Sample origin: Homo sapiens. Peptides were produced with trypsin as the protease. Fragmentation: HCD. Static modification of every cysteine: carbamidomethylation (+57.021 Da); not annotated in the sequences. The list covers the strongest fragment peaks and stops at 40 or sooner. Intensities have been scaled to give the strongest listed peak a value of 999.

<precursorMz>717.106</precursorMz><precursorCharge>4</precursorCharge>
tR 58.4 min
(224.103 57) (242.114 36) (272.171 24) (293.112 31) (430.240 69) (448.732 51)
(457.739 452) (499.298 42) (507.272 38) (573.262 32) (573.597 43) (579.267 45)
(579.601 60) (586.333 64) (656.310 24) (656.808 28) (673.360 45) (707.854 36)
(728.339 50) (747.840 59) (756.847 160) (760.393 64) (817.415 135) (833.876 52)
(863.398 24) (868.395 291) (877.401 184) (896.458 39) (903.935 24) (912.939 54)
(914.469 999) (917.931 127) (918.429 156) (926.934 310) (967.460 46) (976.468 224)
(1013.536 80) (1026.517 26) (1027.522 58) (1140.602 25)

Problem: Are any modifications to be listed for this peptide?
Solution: The answer is no.

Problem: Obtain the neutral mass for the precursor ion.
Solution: Result 2864.395 Da; calc: (m/z − 1.00728) × 4.

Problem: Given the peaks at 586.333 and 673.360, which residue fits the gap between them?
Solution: Difference 87.027, in line with serine (S) (residue mass 87.032).

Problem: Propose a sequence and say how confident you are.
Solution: RKVDCPGPGSGAEGSGPGSVVPGSSGVGTPR
Probability correct: 99%
Lower-ranked matches: none in contention

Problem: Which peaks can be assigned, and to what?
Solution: 272.171 (y2) | 430.240 (y4) | 586.333 (y6) | 673.360 (y7) | 760.393 (y8) | 817.415 (y9) | 914.469 (y10) | 457.739 (y10^2+) | 1013.536 (y11) | 507.272 (y11^2+) | 499.298 (b4) | 656.310 (b13^2+) | 728.339 (b15^2+) | 756.847 (b16^2+) | 833.876 (b18^2+) | 877.401 (b19^2+) | 926.934 (b20^2+) | 976.468 (b21^2+) | 896.458 (y10-18) | 448.732 (y10-18^2+) | 747.840 (b16-18^2+) | 868.395 (b19-18^2+) | 917.931 (b20-18^2+) | 918.429 (b20-17^2+) | 224.103 (PGS-18 internal) | 242.114 (PGS internal) | 656.808 (b13^2+ isotope)

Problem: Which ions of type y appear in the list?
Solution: y2, y4, y6, y7, y8, y9, y10 and y11.

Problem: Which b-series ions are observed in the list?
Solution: b4, b13, b15, b16, b18, b19, b20 and b21.

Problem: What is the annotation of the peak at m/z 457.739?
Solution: m/z 457.739 is labelled y10^2+, which refers to the last 10 residues (PGSSGVGTPR), charge 2+.